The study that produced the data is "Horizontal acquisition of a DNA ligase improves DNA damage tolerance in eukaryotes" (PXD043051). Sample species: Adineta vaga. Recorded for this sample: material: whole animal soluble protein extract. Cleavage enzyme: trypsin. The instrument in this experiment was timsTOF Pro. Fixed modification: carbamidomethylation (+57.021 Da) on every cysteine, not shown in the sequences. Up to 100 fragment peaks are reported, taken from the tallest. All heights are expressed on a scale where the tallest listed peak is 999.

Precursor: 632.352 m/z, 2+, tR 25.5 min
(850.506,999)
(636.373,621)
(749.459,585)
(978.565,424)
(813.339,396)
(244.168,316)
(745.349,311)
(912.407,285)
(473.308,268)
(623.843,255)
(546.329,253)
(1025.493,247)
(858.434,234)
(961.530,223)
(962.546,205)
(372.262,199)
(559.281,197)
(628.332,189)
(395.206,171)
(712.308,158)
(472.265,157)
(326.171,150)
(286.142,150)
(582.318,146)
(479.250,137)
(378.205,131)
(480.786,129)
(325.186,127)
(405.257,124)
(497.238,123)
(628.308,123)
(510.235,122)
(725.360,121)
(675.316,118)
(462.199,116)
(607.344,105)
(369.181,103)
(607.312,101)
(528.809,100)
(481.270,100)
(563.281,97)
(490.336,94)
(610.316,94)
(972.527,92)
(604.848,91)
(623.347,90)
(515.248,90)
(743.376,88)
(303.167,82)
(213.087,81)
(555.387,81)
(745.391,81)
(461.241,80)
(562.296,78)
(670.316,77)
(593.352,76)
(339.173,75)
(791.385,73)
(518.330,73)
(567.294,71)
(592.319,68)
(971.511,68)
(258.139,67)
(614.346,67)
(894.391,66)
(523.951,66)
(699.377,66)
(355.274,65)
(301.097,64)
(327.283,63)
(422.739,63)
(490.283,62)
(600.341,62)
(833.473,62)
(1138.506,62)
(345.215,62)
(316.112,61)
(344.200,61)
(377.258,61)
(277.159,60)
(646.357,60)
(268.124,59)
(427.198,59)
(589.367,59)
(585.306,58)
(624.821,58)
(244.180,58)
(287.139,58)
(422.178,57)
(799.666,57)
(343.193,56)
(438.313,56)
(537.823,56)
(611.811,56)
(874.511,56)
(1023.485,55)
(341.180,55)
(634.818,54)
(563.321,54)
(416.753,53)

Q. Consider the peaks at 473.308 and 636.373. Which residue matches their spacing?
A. The gap equals 163.065 and corresponds to tyrosine (Y), which has a residue mass of 163.063.

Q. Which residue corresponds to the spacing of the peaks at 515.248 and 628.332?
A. Taking the difference yields 113.084, in agreement with leucine or isoleucine (L/I), residue mass 113.084.

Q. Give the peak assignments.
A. y2 +PK at 244.168 | y3 +K at 372.262 | y4 +T at 473.308 | y5 +Y at 636.373 | y6 +L at 749.459 | y7 +T at 850.506 | y8 +Q at 978.565 | y9++ +L at 546.329 | b3 +GDL at 286.142 | b5 +QT at 515.248 | b6 +L at 628.332 | y7-NH3 at 833.473 | y7-H2O++ at 416.753 | y8-NH3 at 961.530 | y8-H2O++ at 480.786 | y8-NH3++ at 481.270 | b5-H2O at 497.238 | b6-H2O at 610.316 | a6 at 600.341 | p-H2O++ at 623.347 | p-NH3++ at 623.843 | internal-TLY at 378.205 | internal-TLYT at 479.250

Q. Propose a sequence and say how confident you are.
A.
- GDLQTLYTKPK	99%